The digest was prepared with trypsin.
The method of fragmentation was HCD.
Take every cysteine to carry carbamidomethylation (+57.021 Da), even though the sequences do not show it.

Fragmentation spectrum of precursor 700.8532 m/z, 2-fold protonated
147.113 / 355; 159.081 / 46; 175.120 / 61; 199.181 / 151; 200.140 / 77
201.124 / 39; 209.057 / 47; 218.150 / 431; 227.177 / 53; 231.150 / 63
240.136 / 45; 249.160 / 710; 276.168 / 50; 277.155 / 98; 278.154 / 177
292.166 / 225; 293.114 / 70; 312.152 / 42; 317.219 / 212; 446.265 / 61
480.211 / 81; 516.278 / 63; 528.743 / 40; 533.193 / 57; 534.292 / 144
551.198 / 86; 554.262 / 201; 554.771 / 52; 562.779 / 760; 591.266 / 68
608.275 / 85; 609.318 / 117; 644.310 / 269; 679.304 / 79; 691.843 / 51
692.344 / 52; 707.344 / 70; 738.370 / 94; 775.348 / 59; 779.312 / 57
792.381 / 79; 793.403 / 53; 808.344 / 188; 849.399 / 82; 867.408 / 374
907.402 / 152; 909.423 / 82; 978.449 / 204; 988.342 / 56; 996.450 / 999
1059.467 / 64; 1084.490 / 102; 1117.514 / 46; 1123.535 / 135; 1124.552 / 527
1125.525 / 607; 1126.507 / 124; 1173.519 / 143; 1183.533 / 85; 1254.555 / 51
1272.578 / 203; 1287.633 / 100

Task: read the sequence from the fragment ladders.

The precursor ion at m/z 700.8532 carries charge 2+, so its neutral mass is 1399.692 Da.

The y series goes from the C-terminus, and its starting value is water plus a proton (19.018):
y1 147.113: +128.095 = K
y2 218.150: +71.037 = A
y3 317.219: +99.069 = V
y4 446.265: +129.046 = E
y5 609.318: +163.053 = Y
y6 738.370: +129.052 = E
y7 867.408: +129.038 = E
y8 996.450: +129.042 = E
y9 1124.552: +128.102 = K
Last y -> MH+ (whole peptide): 276.15 = a gap consistent with L/I + Y

b series | from N-terminus | start H+ (1.007):
b2 277.155: +276.148 = a gap consistent with L/I + Y
b4 534.292: +257.137 = a gap consistent with E + K, or R + T
b6 792.381: +258.089 = a mass that would fit E + E
b8 1084.490: +292.109 = a gap consistent with E + Y
From the final b ion to the full peptide (MH+, water subtracted): 298.20 = an unresolved gap

Sequence with mass gaps: [gap 276.148]KEEEYEVAK.

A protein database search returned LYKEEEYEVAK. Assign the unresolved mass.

276.148 = LY (calculated 276.147)
Whole peptide: calculated 1399.687 Da, measured 1399.692.

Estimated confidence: 0.99
Peak identities: y1 at 147.113; y2-H2O at 200.140; y2-NH3 at 201.124; y2 at 218.150; a2 at 249.160; b2 at 277.155; internal YK at 292.166; internal EY at 293.114; y3 at 317.219; y4 at 446.265; b4-H2O at 516.278; b4 at 534.292; internal EEEY at 551.198; y9-NH3^2+ at 554.262; y9^2+ at 562.779; y5 at 609.318; y10^2+ at 644.310; precursor-H2O^2+ at 691.843; precursor-NH3^2+ at 692.344; y6 at 738.370; b6-NH3 at 775.348; b6 at 792.381; y7-H2O at 849.399; y7 at 867.408; y8-H2O at 978.449; y8 at 996.450; b8 at 1084.490; y9 at 1124.552
Another precursor seems to contribute: KFSETTVQSDMK, charge 2, m/z 700.84; its peaks: y2 at 278.154; y4 at 480.211; y5 at 608.275; y6 at 707.344; b10 at 1123.535; y11 at 1272.578